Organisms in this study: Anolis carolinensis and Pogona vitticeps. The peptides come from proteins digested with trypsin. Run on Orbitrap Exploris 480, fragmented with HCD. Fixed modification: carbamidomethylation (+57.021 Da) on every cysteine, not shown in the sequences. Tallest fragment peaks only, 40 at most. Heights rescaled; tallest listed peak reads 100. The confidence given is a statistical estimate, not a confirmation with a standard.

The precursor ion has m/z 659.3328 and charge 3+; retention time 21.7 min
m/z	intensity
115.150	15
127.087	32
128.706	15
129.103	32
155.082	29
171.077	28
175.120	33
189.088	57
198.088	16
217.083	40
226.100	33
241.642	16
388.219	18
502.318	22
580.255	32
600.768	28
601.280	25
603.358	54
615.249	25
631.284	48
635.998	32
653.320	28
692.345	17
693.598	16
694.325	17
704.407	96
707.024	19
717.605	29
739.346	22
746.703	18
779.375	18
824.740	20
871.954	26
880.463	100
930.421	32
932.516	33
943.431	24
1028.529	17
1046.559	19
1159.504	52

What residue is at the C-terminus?
Arginine (R).

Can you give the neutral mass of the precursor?
The neutral mass is 1974.977 Da, from (m/z − 1.00728) × 3.

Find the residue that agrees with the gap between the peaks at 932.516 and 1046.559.
The match is asparagine (N): gap 114.043, residue mass 114.043.

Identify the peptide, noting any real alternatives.
SEENQRSVNDLTTQKAR
Reliability: 0.99

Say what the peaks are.
175.120 y1, 502.318 y4, 603.358 y5, 704.407 y6, 932.516 y8, 1046.559 y9, 880.463 y15++, 217.083 b2, 930.421 b8, 1159.504 b10, 580.255 b10++, 871.954 y15-NH3++, 189.088 a2, 653.320 p-H2O+++

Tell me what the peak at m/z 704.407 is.
What appears at m/z 704.407 is y6, namely the last 6 residues (TTQKAR), charge 1+.